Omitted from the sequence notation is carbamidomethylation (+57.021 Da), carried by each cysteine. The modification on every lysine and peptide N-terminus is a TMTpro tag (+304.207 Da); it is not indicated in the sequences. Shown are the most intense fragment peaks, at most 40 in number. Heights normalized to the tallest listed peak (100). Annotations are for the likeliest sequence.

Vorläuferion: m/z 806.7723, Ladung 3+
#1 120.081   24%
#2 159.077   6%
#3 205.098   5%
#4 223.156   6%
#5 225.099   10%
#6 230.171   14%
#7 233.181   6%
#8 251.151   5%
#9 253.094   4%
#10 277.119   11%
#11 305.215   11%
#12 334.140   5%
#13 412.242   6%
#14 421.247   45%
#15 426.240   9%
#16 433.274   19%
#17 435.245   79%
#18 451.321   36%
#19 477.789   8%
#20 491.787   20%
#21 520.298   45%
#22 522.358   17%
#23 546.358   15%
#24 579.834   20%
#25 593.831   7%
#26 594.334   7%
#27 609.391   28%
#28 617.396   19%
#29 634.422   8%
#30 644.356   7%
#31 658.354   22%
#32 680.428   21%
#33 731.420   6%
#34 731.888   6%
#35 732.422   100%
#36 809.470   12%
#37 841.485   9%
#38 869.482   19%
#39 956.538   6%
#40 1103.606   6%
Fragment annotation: 451.321: y1 +K, 522.358: y2 +A, 609.391: y3 +S, 680.428: y4 +A, 809.470: y5 +E, 956.538: y6 +F, 1103.606: y7 +F, 433.274: b1 +Q, 546.358: b2 +L, 617.396: b3 +A, 732.422: b4 +D, 869.482: b5 +H, 435.245: b5^2, 491.787: b6^2 +L, 520.298: b7^2 +G, 593.831: b8^2 +F, 658.354: b9^2 +E, 731.888: b10^2 +F, 426.240: b5-18^2, 841.485: a5, 159.077: internal AS, 205.098: internal GF, 223.156: internal HL-28, 225.099: internal DH-28, 251.151: internal HL, 253.094: internal DH, 277.119: internal FE, 334.140: internal GFE, 120.081: immonium F, 305.215: whole tag, 594.334: b8^2 13C
First choice: QLADHLGFEFFEASAK - very strong, 99%
Mods: only the fixed ones | Formula: C100[13C]14H170N22[15N]4O31 | Calculated monoisotopic mass: 2417.2876 Da | Mass error: +3.1 ppm | Protein match: Ras-related protein Rab-3A (Rab3a, P63012) | Residues: 152-167 | Protein's organism: Rattus norvegicus | Order not fixed by the main ion series: none

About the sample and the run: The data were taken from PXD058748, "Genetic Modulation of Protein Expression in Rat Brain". Species of origin: Rattus norvegicus. The sample: material: whole brain. Proteins were subjected to digestion with trypsin. Data were collected with HCD fragmentation on Orbitrap Fusion.